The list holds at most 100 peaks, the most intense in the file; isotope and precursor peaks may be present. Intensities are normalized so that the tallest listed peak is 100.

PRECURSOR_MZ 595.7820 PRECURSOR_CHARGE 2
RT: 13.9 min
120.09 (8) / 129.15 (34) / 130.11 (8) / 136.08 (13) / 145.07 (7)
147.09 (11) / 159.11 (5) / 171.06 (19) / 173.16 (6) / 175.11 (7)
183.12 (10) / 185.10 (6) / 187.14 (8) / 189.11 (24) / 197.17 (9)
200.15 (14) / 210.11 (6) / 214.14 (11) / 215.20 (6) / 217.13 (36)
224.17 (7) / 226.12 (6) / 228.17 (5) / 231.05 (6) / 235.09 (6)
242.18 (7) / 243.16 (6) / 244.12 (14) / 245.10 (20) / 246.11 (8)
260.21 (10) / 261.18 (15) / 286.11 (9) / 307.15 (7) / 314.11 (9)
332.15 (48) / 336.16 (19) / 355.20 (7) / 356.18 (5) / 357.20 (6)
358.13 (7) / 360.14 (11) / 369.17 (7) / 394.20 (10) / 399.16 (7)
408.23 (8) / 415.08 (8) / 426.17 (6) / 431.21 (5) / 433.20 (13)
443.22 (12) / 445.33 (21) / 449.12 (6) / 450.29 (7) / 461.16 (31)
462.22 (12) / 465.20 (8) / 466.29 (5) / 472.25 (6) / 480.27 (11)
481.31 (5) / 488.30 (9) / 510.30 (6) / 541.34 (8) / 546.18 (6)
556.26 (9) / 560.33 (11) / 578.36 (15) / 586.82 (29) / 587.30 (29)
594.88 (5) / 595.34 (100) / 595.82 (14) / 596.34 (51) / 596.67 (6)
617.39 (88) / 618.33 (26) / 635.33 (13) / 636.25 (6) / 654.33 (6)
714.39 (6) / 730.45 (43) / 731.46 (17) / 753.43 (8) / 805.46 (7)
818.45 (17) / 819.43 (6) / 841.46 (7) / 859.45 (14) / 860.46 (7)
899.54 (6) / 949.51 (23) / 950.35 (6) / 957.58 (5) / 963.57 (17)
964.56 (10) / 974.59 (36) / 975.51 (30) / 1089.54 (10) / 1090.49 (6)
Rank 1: TDDEIGDLANK (very strong)
Modifications: none
Elemental formula: C48H79N13O22
Mass error: +2.7 ppm
Bond coverage: 8 of 10
Organism: Nitrosopumilus maritimus
Neutral mass: 1189.549 Da
Stretches of unproven order: D3-E4, L8-A9
Annotation: 129.15 y1-18, 147.09 y1, 189.11 a2, 217.13 b2, 244.12 y2-17, 261.18 y2, 314.11 b3-18, 332.15 b3 or y3, 433.20 a4, 443.22 b4-18, 445.33 y4, 461.16 b4, 462.22 b4 isotope, 556.26 b5-18, 560.33 y5, 586.82 precursor-18^2, 617.39 y6, 618.33 y6 isotope, 730.45 y7, 731.46 y7 isotope, 859.45 y8 or b8, 957.58 y9-17, 974.59 y9, 1089.54 y10, 1090.49 y10 isotope

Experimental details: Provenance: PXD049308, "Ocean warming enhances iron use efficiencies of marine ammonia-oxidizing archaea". In terms of species, the sample is from Nitrosopumilus maritimus SCM1. Conditions of this sample: strain: SCM1; material: whole cells; medium: trace metal clean medium with 1 mM ammonia. For digestion, trypsin was used. Measured on Orbitrap Fusion. Fragment m/z values are accurate only to about 0.5.